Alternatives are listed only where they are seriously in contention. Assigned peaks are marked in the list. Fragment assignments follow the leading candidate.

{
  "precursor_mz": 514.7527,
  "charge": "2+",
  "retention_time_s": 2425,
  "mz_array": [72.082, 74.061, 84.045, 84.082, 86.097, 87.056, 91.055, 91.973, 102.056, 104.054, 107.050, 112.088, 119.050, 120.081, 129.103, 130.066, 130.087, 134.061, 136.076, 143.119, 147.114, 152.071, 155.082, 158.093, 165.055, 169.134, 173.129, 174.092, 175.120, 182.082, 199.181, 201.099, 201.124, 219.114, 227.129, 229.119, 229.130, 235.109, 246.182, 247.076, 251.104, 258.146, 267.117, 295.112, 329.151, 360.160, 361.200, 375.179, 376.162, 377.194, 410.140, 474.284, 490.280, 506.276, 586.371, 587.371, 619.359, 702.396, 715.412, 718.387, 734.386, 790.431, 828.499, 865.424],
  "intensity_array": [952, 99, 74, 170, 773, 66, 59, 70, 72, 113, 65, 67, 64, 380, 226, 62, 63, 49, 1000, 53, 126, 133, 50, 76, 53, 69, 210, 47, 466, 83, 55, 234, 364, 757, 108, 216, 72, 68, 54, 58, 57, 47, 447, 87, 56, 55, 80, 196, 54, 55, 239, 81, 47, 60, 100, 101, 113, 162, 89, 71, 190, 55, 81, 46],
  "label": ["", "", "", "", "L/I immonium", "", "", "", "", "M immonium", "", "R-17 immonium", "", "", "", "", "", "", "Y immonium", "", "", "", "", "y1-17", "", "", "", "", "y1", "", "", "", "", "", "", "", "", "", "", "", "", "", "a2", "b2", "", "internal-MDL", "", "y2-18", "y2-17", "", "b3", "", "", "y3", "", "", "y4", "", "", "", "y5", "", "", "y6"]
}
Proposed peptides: {"YMDLLW[Dioxidation]R": 0.85, "none of these": 0.15}
Formula: C47H69N11O13S; Mass error: +10.8 ppm; Intensity explained: 38%; Source protein: Nuclear pore complex protein Nup155 (NUP155, O75694); Location: 1077-1083; Species: Homo sapiens; Measured neutral mass: 1027.491 Da; Order taken from the database: L5-W6

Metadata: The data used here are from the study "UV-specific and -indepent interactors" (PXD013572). Sample origin: Homo sapiens. Proteolysis: trypsin. Peptides were fragmented with HCD and the spectra were recorded on Q Exactive.